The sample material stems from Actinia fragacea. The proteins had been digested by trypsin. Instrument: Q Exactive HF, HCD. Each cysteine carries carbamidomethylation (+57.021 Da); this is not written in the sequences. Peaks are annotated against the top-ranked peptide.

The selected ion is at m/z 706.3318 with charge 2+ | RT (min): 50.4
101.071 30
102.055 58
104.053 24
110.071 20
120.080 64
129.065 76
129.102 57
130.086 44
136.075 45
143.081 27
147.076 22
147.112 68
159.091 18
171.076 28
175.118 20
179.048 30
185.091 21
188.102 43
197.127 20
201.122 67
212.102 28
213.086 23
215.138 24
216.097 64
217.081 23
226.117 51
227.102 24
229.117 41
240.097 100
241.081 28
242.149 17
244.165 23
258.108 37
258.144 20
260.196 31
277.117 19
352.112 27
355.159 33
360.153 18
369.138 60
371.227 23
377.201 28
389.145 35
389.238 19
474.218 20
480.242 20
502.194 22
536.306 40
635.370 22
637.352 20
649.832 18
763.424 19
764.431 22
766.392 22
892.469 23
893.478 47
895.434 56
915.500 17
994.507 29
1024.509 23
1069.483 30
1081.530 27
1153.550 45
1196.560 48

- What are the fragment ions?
  147.112	y1
377.201	y3
637.352	y5
766.392	y6
895.434	y7
994.507	y8
1081.530	y9
1196.560	y10
216.097	b2
129.102	y1-H2O
130.086	y1-NH3
258.144	y2-H2O
188.102	a2
102.055	imm(E)
120.080	imm(F)

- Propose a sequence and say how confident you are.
  NTDSVEEFLTEK
Certainty: almost certain, 99%

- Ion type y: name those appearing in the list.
  y1, y3, y5, y6, y7, y8, y9 and y10.